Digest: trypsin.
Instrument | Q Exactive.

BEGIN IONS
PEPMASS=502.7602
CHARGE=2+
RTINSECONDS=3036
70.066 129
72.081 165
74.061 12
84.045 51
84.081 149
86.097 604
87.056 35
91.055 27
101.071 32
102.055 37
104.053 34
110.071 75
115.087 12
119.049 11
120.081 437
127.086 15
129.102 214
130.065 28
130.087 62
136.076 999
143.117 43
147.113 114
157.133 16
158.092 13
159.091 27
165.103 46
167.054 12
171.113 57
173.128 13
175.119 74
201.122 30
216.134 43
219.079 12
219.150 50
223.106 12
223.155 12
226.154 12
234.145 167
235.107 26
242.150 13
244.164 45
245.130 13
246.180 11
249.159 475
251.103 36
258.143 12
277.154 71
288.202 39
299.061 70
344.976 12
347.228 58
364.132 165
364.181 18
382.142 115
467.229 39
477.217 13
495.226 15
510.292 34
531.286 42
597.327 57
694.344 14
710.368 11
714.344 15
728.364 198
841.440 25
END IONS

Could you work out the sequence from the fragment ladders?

Charge 2+ and m/z 502.7602 put the neutral mass of the precursor at 1003.506 Da.

Reading from the C-terminal end, the y series starts at water plus a proton (19.018):
y1 147.113: +128.095 = K
y2 234.145: +87.032 = S
y3 347.228: +113.083 = L/I
y4 510.292: +163.064 = Y
y5 597.327: +87.035 = S
y6 728.364: +131.037 = M
y7 841.440: +113.076 = L/I
From: last y ion; to: whole peptide (MH+); difference: 163.07 = Y

From the N-terminus, the b series, with one proton (1.007) as its origin:
b2 277.154: +276.147 = a gap that may be L/I + Y (this step gives no order)
b4 495.226: +218.072 = a gap that may be A + M(+15.99), or M + S (this step gives no order)

The matched peptide is YIMSYISK, calculated mass 1003.505 Da. The masses do not tell L from I, so that choice is not read from the ladders.

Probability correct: 99%
Fragment matches: 147.113 y1; 234.145 y2; 347.228 y3; 510.292 y4; 597.327 y5; 728.364 y6; 841.440 y7; 277.154 b2; 495.226 b4; 129.102 y1-H2O; 130.087 y1-NH3; 216.134 y2-H2O; 477.217 b4-H2O; 249.159 a2; 467.229 a4; 173.128 IS-CO internal; 201.122 IS internal; 219.079 MS internal; 223.106 SY-CO internal; 245.130 IM internal; 251.103 SY internal; 364.132 MSY-H2O internal; 382.142 MSY internal; 84.081 immonium K-NH3; 86.097 immonium L/I; 104.053 immonium M; 136.076 immonium Y